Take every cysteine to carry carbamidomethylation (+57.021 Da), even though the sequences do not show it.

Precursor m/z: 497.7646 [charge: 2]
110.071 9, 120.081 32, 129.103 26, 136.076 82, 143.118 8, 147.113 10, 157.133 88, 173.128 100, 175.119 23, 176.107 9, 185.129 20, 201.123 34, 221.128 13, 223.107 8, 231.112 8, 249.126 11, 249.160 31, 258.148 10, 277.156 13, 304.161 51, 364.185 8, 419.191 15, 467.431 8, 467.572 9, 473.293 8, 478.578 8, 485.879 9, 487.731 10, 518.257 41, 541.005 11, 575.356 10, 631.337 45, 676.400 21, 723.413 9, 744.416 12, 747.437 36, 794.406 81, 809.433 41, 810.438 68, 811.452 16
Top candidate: SLYLVDER
Posterior probability: 99%
Alternative assignments: none in contention
PTMs: none
Error: +1.5 ppm
Matched intensity: 50%
Backbone bonds with an ion: 6 of 7
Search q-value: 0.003
Source protein: TATA box-binding protein-associated factor RNA polymerase I subunit C (TAF1C, Q15572)
Protein positions: 464-471
Species: Homo sapiens
Observed mass: 993.515 Da
Termini: one end was not made by the enzyme
Order taken from the database: S1-L2
Fragment annotation: 136.076 = imm Y; 173.128 = a2; 175.119 = y1; 201.123 = b2; 249.160 = internal LY-CO; 277.156 = internal LY; 304.161 = y2; 364.185 = b3; 419.191 = y3; 518.257 = y4; 631.337 = y5; 794.406 = y6

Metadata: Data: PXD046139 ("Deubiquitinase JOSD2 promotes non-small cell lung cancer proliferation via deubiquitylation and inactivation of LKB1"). In terms of species, the sample is from Homo sapiens. Sample conditions: material: cell lysate affinity pull-down. Enzymatic digestion was performed using trypsin. These are HCD spectra acquired on Q Exactive Plus.